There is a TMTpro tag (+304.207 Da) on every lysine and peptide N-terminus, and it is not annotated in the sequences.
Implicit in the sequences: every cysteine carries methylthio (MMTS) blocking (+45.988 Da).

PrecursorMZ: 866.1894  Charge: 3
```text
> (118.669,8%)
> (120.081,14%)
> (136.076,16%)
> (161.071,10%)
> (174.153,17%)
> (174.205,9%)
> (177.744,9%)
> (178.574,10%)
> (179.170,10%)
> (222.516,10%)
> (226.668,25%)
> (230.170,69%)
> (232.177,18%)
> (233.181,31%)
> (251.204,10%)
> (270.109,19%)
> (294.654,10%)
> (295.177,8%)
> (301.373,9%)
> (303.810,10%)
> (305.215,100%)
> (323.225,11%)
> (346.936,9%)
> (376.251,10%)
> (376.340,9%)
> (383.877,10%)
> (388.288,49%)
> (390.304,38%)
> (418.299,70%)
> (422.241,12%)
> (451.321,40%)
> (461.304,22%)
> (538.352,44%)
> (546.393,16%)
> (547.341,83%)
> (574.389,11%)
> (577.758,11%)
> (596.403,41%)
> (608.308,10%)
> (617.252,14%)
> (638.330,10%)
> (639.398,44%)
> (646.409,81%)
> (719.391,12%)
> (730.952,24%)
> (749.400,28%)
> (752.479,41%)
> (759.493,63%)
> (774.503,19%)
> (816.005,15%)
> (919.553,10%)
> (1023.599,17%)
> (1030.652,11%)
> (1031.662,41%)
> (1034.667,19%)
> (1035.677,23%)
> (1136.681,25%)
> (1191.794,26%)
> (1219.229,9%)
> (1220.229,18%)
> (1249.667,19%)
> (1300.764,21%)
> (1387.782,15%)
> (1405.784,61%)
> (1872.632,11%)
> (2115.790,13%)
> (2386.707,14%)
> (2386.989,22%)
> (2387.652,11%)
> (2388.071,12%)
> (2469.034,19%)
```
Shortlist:
#1 IEVIKPGDLGVDLTSK [99%]
Modifications: only the fixed ones
Elemental formula: C99[13C]21H205N21[15N]6O34
Precursor error: -7.9 ppm
Share of listed intensity explained: 53%
Protein's organism: Homo sapiens
Order not fixed by the main ion series: P6-D8, V11-D12
Assignments:
270.109	PGD internal
305.215	cleaved tag
390.304	a1
418.299	b1
451.321	y1
538.352	y2
546.393	IK internal
547.341	b2
596.403	b5^2
639.398	y3
646.409	b3
730.952	b8^2
752.479	y4
759.493	b4
774.503	EVIK internal
816.005	b10^2
919.553	y12^2
1023.599	y7
1136.681	y8
1191.794	b5
1387.782	y11-18
1405.784	y11

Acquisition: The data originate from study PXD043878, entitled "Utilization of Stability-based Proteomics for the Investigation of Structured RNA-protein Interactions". Organism(s): Homo sapiens. The sample: strain: LNCaP; material: nuclear lysate. The proteins were cleaved with trypsin. Instrument: Orbitrap Exploris 480; fragmentation: HCD.